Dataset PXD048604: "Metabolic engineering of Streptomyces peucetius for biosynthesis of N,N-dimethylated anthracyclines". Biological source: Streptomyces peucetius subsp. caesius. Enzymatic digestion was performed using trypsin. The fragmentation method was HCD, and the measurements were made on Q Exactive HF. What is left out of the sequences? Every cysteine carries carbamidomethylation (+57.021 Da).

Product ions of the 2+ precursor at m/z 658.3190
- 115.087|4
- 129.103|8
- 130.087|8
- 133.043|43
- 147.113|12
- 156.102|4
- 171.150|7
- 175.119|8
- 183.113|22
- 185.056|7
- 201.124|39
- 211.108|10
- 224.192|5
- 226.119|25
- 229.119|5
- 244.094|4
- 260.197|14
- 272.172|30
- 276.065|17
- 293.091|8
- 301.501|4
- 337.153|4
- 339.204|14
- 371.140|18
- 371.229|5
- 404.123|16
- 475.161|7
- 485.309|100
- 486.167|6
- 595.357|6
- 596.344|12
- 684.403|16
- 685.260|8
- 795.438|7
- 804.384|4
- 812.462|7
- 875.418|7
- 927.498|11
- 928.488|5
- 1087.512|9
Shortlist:
- EVCDQAQPQIK [secure]
Modified residues: only the fixed ones
Chemical formula: C54H90N16O20S
Precursor mass error: -0.3 ppm
Bond coverage: 7 of 10
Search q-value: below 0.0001
From protein: Small secreted protein (OGH68_20175, A0ABY6I969)
Precursor neutral mass: 1314.623 Da
Order taken from the database: E1-V2, A6-Q7, P8-Q9
Annotation: y1 (147.113) | y2 (260.197) | y4 (485.309) | y6 (684.403) | y7 (812.462) | y8 (927.498) | y9 (1087.512) | b2 (229.119) | y1-18 (129.103) | y1-17 (130.087) | y3-17 (371.229) | y5-17 (596.344) | y7-17 (795.438) | b2-18 (211.108) | b3-18 (371.140) | b4-18 (486.167) | b6-18 (685.260) | a2 (201.124) | int QP (226.119) | int DQ (244.094) | int CD (276.065) | int PQI (339.204) | int CDQ (404.123) | int CDQA (475.161) | immonium C(cam) (133.043)